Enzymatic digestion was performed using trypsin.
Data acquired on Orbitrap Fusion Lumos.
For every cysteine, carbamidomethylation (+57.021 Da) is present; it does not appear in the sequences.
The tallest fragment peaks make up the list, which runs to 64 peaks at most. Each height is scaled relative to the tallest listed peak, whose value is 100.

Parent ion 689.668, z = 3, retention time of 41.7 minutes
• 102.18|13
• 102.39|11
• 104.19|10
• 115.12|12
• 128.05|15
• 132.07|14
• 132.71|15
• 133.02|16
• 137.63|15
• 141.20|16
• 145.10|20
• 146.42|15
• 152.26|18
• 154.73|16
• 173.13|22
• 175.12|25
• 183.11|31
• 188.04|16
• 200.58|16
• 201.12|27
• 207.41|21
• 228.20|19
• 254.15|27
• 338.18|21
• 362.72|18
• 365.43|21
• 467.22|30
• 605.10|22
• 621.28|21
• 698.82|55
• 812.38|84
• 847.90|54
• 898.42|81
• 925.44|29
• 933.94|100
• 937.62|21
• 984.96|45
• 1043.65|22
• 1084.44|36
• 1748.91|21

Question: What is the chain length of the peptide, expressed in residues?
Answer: 19 amino acid residues.

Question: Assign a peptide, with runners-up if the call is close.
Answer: VTATANLGRVPCGTSDEYR
Estimated probability: 99%

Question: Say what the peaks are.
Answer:
173.13  a2
175.12  y1
183.11  b2-H2O
201.12  b2
254.15  b3-H2O
338.18  y2
467.22  y3
698.82  y12^2+
812.38  y14^2+
847.90  y15^2+
898.42  y16^2+
933.94  y17^2+
1084.44  y9

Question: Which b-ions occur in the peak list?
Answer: b2.

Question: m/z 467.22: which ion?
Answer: Peak at m/z 467.22, assigned y3: the last 3 residues (EYR), charge 1+.